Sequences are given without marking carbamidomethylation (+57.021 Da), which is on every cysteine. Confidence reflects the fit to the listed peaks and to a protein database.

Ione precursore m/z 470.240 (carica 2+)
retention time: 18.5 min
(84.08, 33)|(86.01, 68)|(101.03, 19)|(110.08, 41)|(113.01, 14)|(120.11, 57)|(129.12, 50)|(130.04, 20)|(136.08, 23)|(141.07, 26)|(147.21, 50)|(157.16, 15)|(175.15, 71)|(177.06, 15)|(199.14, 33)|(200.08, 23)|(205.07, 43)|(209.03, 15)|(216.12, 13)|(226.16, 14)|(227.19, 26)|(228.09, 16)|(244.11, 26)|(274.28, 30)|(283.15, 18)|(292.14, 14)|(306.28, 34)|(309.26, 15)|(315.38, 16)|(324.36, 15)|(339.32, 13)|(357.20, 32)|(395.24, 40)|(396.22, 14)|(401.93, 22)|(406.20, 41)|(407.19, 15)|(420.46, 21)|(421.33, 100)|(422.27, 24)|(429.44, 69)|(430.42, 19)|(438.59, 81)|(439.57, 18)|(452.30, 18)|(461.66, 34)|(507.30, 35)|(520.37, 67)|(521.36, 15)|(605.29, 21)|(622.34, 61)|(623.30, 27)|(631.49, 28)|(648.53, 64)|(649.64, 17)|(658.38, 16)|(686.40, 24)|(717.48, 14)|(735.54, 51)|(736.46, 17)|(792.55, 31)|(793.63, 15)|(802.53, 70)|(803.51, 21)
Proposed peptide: M(+15.99)GSQVFVR
Conf.: very strong
Lower-ranked matches: none found
PTMs: oxidation on M1
Calculated mass: 938.4644 Da
Bond coverage: 7 of 7
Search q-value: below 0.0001
Protein match: Leucyl aminopeptidase LAP (LAP, S8GHV2)
Protein positions: 320-327
Measured neutral mass: 938.465 Da
Stretches of unproven order: none
What each peak is:
y1-H2O: 157.16
y1: 175.15
a2: 177.06
b2: 205.07
y2: 274.28
b3: 292.14
y3: 421.33
y3 isotope: 422.27
precursor-H2O++: 461.66
y4: 520.37
y4 isotope: 521.36
y5: 648.53
y5 isotope: 649.64
y6-H2O: 717.48
y6: 735.54
y6 isotope: 736.46
y7: 792.55
y7 isotope: 793.63

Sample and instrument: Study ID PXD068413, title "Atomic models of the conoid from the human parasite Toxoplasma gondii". The analysed material came from Toxoplasma gondii. Protein cleavage by trypsin. Spectra from Orbitrap Eclipse. The fragment scans are low resolution (about ±0.5 m/z).